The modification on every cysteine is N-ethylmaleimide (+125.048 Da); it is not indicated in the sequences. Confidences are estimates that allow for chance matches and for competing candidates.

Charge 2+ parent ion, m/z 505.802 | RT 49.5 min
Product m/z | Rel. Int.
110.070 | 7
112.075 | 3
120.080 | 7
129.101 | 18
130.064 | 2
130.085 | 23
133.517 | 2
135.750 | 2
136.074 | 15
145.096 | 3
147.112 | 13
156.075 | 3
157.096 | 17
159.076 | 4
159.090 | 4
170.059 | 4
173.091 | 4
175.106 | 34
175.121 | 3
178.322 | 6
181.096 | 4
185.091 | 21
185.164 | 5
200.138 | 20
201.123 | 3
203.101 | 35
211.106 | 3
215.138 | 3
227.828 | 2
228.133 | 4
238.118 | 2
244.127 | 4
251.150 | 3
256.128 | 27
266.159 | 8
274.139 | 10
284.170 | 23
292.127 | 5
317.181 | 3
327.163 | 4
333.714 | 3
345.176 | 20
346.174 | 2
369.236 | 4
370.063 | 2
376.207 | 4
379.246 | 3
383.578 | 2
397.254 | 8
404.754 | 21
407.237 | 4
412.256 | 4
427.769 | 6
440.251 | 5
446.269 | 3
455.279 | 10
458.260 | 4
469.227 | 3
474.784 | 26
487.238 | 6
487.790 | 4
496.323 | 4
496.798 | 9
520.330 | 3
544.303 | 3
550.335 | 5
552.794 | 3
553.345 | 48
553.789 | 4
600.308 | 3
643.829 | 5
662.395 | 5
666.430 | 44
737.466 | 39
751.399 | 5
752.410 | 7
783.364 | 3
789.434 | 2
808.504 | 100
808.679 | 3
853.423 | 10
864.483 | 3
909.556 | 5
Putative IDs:
#1 TTAALGVIHK (0.99)
Modified residues: none
Elemental formula: C45H79N13O13
Explained intensity: 72%
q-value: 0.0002
Measured neutral mass: 1009.589 Da
Peptide ends: one end was not made by the enzyme
Order not fixed by the main ion series: none
What each peak is:
* 110.070 = immonium H
* 129.101 = y1-H2O
* 130.085 = y1-NH3
* 145.096 = int TA-CO
* 147.112 = y1
* 157.096 = int GV
* 173.091 = int TA
* 175.106 = a2
* 185.091 = b2-H2O
* 203.101 = b2
* 244.127 = int TAA
* 251.150 = int IH
* 256.128 = b3-H2O
* 266.159 = y2-H2O
* 274.139 = b3
* 284.170 = y2
* 317.181 = a4
* 327.163 = b4-H2O
* 333.714 = y6++
* 345.176 = b4
* 369.236 = y7++
* 379.246 = y3-H2O
* 397.254 = y3
* 404.754 = y8++
* 407.237 = int GVIH
* 440.251 = b5-H2O
* 446.269 = y9-H2O++
* 455.279 = y9++
* 458.260 = b5
* 496.323 = y4
* 496.798 = p-H2O++
* 553.345 = y5
* 666.430 = y6
* 737.466 = y7
* 808.504 = y8
* 864.483 = b9
* 909.556 = y9

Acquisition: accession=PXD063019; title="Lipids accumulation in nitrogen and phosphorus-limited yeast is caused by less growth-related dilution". Species in the dataset: Yarrowia lipolytica and Rhodotorula toruloides. Recorded for this sample: strain: IFO0880; material: cells; method: label-free data-dependent acquisition, Orbitrap Fusion Lumos. The proteins underwent trypsin digestion. For these spectra the fragmentation method was HCD.